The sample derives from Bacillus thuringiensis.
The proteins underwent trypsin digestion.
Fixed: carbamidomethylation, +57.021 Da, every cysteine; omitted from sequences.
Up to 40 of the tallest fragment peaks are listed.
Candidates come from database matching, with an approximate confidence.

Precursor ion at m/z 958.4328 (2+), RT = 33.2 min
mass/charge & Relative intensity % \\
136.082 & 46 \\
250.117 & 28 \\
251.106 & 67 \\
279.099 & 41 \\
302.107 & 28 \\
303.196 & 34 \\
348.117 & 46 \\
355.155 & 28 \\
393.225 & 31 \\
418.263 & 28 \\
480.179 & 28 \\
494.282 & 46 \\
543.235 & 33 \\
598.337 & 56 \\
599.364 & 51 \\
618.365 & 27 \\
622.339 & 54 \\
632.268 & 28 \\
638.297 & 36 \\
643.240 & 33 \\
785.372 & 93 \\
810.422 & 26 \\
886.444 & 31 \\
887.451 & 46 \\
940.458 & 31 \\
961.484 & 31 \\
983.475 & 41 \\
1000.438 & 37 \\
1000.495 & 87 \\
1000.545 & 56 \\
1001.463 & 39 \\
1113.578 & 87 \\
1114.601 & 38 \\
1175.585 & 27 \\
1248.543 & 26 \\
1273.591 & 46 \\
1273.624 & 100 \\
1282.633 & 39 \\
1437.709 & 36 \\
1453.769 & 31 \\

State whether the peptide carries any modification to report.
The answer is no.

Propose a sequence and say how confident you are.
DYSNYCINTYQTAFR (prob. 0.99)

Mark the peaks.
1113.578: y9
1000.495: y8
251.106: a2
622.339: y5
348.117: b3-H2O
494.282: y4
1273.591: y10
279.099: b2
983.475: y8-NH3
643.240: b5
886.444: y7
393.225: y3
480.179: b4

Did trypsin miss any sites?
Zero.